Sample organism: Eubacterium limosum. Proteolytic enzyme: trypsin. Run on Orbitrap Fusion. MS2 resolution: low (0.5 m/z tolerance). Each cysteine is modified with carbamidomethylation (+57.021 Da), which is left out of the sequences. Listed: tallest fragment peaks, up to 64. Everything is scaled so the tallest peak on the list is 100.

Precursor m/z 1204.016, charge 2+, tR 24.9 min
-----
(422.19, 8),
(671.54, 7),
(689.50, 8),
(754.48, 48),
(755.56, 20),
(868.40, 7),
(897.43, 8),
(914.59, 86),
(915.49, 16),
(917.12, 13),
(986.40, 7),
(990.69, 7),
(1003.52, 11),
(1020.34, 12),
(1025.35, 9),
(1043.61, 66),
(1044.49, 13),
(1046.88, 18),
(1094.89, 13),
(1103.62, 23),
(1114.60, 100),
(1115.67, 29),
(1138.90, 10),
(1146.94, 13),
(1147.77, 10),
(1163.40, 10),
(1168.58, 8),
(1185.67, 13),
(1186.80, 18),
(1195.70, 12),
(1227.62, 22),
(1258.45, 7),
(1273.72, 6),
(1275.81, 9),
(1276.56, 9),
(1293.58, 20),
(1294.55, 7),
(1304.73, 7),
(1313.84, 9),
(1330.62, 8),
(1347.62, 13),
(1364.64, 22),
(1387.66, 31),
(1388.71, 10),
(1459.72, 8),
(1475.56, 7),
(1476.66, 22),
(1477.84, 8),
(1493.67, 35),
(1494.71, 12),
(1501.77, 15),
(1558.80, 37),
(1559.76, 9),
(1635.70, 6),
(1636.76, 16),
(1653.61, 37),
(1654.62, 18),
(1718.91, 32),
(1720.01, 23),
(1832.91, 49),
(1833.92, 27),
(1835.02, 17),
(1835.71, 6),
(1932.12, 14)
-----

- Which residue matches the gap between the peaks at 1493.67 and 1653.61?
  The match is cysteine (C) with carbamidomethylation: gap 159.94, residue mass 160.03.

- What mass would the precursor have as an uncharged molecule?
  It is 2406.017 Da, since (m/z − 1.00728) × 2 gives that value.

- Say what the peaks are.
  754.48 -> y8 | 914.59 -> y9 +C | 1043.61 -> y10 +E | 1114.60 -> y11 +A | 1227.62 -> y12 +I | 1387.66 -> y13 +C | 1501.77 -> y14 +N | 1558.80 -> y15 +G | 1718.91 -> y16 +C | 1832.91 -> y17 +N | 917.12 -> y17++ | 1932.12 -> y18 +V | 1046.88 -> y19++ +C | 1103.62 -> y20++ +N | 689.50 -> b6 | 1020.34 -> b9 +CGN | 1293.58 -> b11 +CI | 1364.64 -> b12 +A | 1493.67 -> b13 +E | 1653.61 -> b14 +C | 671.54 -> b6-H2O | 1003.52 -> b9-NH3 | 1163.40 -> b10-NH3 | 1347.62 -> b12-NH3 | 1475.56 -> b13-H2O | 1476.66 -> b13-NH3 | 1635.70 -> b14-H2O | 755.56 -> y8 isotope | 915.49 -> y9 isotope | 1044.49 -> y10 isotope | 1115.67 -> y11 isotope | 1294.55 -> b11 isotope | 1388.71 -> y13 isotope | 1477.84 -> b13-NH3 isotope | 1494.71 -> b13 isotope | 1559.76 -> y15 isotope | 1654.62 -> b14 isotope | 1720.01 -> y16 isotope | 1833.92 -> y17 isotope

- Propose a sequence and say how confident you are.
  NSNCVNCGNCIAECPTGALAPK
ID confidence: 99%
Also possible: none close

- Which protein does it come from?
  Formate dehydrogenase subunit alpha (fdhF, A0ABT5UUH0), residues 191 to 212; the same sequence is also encoded elsewhere (other genes: 2).

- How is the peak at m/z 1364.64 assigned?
  For m/z 1364.64, the assignment is b12: the first 12 residues (NSNCVNCGNCIA), charge 1+.

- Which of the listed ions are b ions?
  b6, b9, b11, b12, b13 and b14.